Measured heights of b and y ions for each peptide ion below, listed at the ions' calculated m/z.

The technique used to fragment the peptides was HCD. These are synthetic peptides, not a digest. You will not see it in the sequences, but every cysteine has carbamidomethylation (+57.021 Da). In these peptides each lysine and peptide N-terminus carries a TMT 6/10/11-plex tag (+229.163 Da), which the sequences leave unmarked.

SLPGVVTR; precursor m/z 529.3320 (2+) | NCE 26
175.119: 71 y_1+, 317.202: 39 b_1+, 430.286: 84 b_2+, 584.361: 7 b_4+,
628.378: 100 y_6+, 683.429: 66 b_5+, 741.462: 29 y_7+, 782.497: 75 b_6+,
883.545: 66 b_7+

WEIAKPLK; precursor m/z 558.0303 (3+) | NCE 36
376.276: 33 y_1+, 416.250: 20 b_1+, 472.339: 14 y_4++, 489.360: 6 y_2+,
507.857: 27 y_5++, 543.839: 66 b_5++, 545.292: 36 b_2+, 564.399: 24 y_6++,
586.413: 100 y_3+, 628.921: 44 y_7++, 648.908: 13 b_7++, 658.376: 21 b_3+,
729.413: 20 b_4+, 943.670: 7 y_4+, 1014.708: 3 y_5+, 1086.671: 5 b_5+

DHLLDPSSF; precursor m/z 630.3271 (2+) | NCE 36
166.086: 14 y_1+, 253.118: 13 y_2+, 340.150: 3 y_3+, 345.197: 15 b_1+,
354.716: 4 b_4++, 412.229: 64 b_5++, 437.203: 14 y_4+, 460.756: 3 b_6++,
482.256: 70 b_2+, 504.272: 2 b_7++, 552.230: 1 y_5+, 595.340: 53 b_3+,
708.424: 32 b_4+, 823.451: 100 b_5+, 1007.536: 1 b_7+

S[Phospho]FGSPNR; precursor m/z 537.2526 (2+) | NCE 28
175.119: 84 y_1+, 289.162: 7 y_2+, 386.215: 100 y_3+, 397.169: 74 b_1+,
473.247: 52 y_4+, 530.268: 44 y_5+, 544.237: 5 b_2+, 601.258: 25 b_3+,
677.337: 71 y_6+, 688.290: 22 b_4+, 899.386: 18 b_6+